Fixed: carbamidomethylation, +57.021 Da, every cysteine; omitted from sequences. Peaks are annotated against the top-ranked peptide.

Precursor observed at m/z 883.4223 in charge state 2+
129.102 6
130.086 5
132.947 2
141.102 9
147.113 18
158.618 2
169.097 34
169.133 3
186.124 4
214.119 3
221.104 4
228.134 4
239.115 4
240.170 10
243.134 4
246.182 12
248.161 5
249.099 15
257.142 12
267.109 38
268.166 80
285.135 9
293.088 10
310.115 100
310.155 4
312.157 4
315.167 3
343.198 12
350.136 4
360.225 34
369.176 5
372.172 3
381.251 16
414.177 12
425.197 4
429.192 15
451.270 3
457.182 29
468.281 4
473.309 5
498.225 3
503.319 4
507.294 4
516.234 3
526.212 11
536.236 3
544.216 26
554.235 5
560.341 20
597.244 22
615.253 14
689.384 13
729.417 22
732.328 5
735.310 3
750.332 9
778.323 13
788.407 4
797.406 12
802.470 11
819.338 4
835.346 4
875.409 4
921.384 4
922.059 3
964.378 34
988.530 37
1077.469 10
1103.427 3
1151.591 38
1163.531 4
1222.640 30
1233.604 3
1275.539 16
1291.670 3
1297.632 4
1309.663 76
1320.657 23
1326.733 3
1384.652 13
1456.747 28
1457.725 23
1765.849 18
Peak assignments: 147.113 -> y1 +K, 246.182 -> y2 +V, 360.225 -> y3 +N, 473.309 -> y4 +I, 560.341 -> y5 +S, 689.384 -> y6 +E, 802.470 -> y7 +I, 988.530 -> y9 +GE, 1151.591 -> y10 +Y, 1222.640 -> y11 +A, 1309.663 -> y12 +S, 1456.747 -> y13 +F, 797.406 -> y14^2 +H, 310.115 -> b2 +[Carbamyl]-EH, 457.182 -> b3 +F, 544.216 -> b4 +S, 615.253 -> b5 +A, 778.323 -> b6 +Y, 835.346 -> b7 +G, 964.378 -> b8 +E, 1077.469 -> b9 +I, 129.102 -> y1-H2O, 130.086 -> y1-NH3, 343.198 -> y3-NH3, 1291.670 -> y12-H2O, 526.212 -> b4-H2O, 597.244 -> b5-H2O, 1275.539 -> b11-H2O, 429.192 -> a3, 1765.849 -> p, 186.124 -> int(NV-CO), 214.119 -> int(NV), 228.134 -> int(IN), 243.134 -> int(EI), 257.142 -> int(HF-CO), 285.135 -> int(HF), 315.167 -> int(SIN), 350.136 -> int(YGE)
Assignment: [Carbamyl]-EHFSAYGEIESINVK [90%]
PTMs: carbamylation on the N-terminus
Formula: C78H116N20O27
Calculated mass: 1764.8319 Da
Mass error: -1.0 ppm
Explained intensity: 63%
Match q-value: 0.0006
Protein: RNA-binding protein squid isoform X1 (LOC113493348, A0A7E5VFM7)
Location: 60-74
Residues the ladder does not order: none

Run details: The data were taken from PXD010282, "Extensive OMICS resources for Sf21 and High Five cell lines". The study covers Spodoptera frugiperda and Trichoplusia ni. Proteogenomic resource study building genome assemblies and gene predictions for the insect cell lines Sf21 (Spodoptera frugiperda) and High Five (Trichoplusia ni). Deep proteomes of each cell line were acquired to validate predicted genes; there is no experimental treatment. Cleavage enzyme: trypsin. The peak lists were processed by MaxQuant, which moves fragments of known charge to their 1+ m/z.